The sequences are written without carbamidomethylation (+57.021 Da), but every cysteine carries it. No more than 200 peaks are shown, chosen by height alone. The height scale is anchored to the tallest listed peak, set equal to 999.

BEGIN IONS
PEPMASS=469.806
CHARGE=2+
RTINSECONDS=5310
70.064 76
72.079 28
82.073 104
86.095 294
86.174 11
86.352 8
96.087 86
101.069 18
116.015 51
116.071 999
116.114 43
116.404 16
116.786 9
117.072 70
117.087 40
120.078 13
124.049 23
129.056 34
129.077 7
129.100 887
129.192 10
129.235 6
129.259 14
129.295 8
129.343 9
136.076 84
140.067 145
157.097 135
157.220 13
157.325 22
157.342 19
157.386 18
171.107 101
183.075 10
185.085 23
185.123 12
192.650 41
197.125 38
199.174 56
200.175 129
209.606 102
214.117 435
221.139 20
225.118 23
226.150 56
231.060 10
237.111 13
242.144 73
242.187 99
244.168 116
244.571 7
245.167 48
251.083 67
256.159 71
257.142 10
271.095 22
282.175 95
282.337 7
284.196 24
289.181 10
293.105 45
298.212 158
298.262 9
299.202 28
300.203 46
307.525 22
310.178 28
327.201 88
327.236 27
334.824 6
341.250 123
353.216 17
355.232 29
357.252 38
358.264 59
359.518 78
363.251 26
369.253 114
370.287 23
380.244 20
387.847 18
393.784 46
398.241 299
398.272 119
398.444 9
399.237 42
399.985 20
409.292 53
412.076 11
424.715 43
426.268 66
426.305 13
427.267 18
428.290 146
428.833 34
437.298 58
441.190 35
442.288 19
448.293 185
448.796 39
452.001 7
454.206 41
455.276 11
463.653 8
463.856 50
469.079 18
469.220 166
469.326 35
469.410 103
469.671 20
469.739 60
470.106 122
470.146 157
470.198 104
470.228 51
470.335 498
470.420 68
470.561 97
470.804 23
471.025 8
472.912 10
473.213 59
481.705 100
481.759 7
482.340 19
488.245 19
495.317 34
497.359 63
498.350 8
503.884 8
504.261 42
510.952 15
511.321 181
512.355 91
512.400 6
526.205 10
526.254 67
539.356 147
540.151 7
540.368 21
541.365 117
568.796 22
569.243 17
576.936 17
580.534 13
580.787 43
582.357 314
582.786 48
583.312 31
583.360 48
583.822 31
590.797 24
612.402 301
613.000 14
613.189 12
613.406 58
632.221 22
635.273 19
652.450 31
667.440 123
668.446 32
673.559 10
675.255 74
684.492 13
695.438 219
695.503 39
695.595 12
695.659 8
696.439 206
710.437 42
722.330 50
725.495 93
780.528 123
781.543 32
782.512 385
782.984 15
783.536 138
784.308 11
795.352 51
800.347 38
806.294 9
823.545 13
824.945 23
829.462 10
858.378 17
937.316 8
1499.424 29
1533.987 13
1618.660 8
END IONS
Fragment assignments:
mz,ion
116.071,y1
129.100,a1
214.117,b2
782.512,y8
582.357,b6
612.402,y6
398.241,b4
86.095,Imm-L/I
695.438,b7
511.321,b5
298.212,internal LAL
428.290,y4
157.097,b1
541.365,y5
244.168,y2
242.187,internal LK
725.495,y7
327.201,b3
70.064,Imm-P
613.406,y6 isotope
583.360,b6 isotope
357.252,y3
355.232,internal GLAL
299.202,a3
363.251,y7++
823.545,b8
426.305,internal LALK
Leading candidate: (carb)-IGLALALKP [likely, 80%]; (carb)-LGLALALKP [unlikely, 10%]
Measured neutral mass: 937.597 Da

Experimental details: organism=Morus alba. The sample: material: suspension culture cells; extract: total protein, phenol extraction, tryptic digest. Proteolysis was carried out with trypsin. MS instrument: 6550 iFunnel Q-TOF LC/MS | fragmentation: CID.